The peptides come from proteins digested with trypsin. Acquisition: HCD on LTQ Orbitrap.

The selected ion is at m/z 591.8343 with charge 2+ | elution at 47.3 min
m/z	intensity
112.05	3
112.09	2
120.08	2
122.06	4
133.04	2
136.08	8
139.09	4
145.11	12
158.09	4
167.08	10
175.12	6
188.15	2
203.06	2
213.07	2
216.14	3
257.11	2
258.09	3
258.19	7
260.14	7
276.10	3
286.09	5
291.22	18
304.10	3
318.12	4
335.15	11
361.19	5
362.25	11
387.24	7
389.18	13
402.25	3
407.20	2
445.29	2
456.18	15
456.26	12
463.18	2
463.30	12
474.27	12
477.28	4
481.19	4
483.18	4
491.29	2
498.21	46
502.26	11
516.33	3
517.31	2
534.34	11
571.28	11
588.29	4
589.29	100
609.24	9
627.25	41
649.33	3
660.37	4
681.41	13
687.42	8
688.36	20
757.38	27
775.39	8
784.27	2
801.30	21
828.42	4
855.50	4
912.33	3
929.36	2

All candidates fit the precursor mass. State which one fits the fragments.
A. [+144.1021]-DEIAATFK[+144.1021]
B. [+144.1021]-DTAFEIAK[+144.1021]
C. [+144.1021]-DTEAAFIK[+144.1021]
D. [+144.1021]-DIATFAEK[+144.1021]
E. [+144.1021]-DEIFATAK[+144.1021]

Choice E ([+144.1021]-DEIFATAK[+144.1021]). The b and y ions that match come to 5 for A, 4 for B, 3 for C, 3 for D and 9 for E.

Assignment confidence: firm
Ion assignments:
immonium F 120.08
tag ion 145.11
b1 260.14
y1 291.22
a2 361.19
y2 362.25
b2 389.18
y3-H2O 445.29
y3 463.30
a3 474.27
b3 502.26
y4-H2O 516.33
y4-NH3 517.31
y4 534.34
b4 649.33
y5 681.41